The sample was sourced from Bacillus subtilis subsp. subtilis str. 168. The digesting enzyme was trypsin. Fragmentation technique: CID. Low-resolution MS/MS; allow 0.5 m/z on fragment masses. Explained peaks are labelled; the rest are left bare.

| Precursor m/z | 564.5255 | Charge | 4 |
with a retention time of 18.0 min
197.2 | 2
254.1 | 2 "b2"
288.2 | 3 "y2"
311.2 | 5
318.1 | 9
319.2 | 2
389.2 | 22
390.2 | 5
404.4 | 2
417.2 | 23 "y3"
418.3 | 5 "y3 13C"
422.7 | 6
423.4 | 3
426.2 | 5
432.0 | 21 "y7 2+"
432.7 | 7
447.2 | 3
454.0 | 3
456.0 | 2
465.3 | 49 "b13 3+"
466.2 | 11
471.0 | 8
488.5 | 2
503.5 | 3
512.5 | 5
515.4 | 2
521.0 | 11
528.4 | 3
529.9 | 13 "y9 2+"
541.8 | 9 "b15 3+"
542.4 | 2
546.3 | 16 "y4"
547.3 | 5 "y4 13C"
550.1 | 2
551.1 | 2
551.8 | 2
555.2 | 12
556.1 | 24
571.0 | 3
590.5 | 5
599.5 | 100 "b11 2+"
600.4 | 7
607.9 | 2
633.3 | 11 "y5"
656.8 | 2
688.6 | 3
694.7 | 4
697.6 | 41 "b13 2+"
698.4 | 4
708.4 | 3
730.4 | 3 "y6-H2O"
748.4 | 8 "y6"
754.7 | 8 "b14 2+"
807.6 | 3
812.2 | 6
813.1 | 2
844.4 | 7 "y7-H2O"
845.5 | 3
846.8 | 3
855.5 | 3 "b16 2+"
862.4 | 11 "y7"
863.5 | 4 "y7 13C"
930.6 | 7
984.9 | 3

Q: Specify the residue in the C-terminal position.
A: R = arginine.

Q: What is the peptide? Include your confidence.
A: RPVDENKTDAAPVNDSEEIR (high)

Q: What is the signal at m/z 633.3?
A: Ion y5 is the peak at m/z 633.3: the last 5 residues (SEEIR), charge 1+.